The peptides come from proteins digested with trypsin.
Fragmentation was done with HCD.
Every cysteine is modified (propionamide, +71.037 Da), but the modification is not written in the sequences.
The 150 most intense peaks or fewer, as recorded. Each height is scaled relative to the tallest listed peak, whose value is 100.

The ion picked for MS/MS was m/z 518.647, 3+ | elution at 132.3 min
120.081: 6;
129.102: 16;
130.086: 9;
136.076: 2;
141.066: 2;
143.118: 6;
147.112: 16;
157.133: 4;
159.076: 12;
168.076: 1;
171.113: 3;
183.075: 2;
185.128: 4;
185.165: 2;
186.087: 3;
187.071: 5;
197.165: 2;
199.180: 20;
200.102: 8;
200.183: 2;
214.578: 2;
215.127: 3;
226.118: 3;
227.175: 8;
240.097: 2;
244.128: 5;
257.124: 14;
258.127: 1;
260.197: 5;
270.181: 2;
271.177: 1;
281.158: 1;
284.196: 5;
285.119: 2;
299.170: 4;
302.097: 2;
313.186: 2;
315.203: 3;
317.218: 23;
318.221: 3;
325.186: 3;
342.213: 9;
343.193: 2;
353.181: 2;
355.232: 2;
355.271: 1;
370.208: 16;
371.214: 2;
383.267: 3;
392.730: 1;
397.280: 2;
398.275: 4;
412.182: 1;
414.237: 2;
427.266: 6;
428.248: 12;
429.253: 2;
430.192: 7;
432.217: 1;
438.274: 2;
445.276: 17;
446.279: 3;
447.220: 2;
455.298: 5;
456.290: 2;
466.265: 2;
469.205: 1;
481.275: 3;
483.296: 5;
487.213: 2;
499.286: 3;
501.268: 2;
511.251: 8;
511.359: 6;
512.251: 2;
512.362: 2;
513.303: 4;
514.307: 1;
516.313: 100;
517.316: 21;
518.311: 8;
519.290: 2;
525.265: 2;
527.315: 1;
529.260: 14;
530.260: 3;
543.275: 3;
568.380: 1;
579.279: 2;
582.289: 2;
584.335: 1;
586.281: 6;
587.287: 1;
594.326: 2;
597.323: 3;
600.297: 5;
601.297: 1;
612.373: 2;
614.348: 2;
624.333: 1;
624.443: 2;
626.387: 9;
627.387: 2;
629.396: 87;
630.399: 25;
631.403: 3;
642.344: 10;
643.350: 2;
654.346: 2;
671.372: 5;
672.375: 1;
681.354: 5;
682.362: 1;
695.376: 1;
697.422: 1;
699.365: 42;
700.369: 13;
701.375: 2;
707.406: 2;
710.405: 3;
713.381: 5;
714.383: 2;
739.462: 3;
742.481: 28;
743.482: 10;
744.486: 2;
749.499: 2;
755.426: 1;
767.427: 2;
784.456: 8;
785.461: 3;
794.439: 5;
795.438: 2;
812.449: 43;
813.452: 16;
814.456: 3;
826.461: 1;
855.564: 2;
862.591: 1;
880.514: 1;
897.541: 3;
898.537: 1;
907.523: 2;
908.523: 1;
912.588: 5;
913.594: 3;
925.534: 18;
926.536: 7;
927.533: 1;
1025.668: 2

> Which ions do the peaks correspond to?
y1 +K	147.112
y2 +I	260.197
y3 +G	317.218
y4 +Q	445.276
y5 +A	516.313
y6 +I	629.396
y6(2+)	315.203
y7 +L	742.481
y8 +L	855.564
y9 +G	912.588
y10 +I	1025.668
b2 +DA	187.071
b3 +D	302.097
b4 +K	430.192
b5 +V	529.260
b6 +I	642.344
b7 +G	699.365
b8 +L	812.449
b9 +L	925.534
y1-18	129.102
y1-17	130.086
y4-18	427.266
y4-17	428.248
y5-17	499.286
y6-17	612.373
b4-18	412.182
b5-18	511.251
b6-18	624.333
b7-18	681.354
b8-18	794.439
b9-18	907.523
a2	159.076
a5	501.268
a6	614.348
a7	671.372
a8	784.456
a9	897.541
int. IG-28	143.118
int. IA-28	157.133
int. IG	171.113
int. IA	185.128
int. QG	186.087
int. LL-28	199.180
int. AQ	200.102
int. LL	227.175
int. DK	244.128
int. AQG	257.124
int. VIG	270.181
int. IGL	284.196
int. QGI	299.170
int. IAQ	313.186
int. IAQG	370.208
int. VIGL	383.267
int. IGLL	397.280
int. KVIG	398.275
int. LL-28 iso1	200.183
int. AQG iso1	258.127
y3 iso1	318.221
int. IAQG iso1	371.214
y4-17 iso1	429.253
y4 iso1	446.279
b5-18 iso1	512.251
y5 iso1	517.316
b5 iso1	530.260
y6 iso1	630.399
y6 iso2	631.403
b6 iso1	643.350
a7 iso1	672.375
b7-18 iso1	682.362
b7 iso1	700.369
b7 iso2	701.375
y7 iso1	743.482
y7 iso2	744.486
a8 iso1	785.461
b8-18 iso1	795.438
b8 iso1	813.452
b8 iso2	814.456
a9 iso1	898.537
b9-18 iso1	908.523
y9 iso1	913.594
b9 iso1	926.536
b9 iso2	927.533

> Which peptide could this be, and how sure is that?
DADKVIGLLIAQGIK (prob. 99%)

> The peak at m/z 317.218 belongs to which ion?
You are looking at y3 at m/z 317.218, which corresponds to the last 3 residues (GIK), charge 1+.

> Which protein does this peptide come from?
Putative septum site-determining protein MinD (minD, G9FIB2, Phaeocystis antarctica), residues 151 to 165; it is shared, with other genes numbering 1.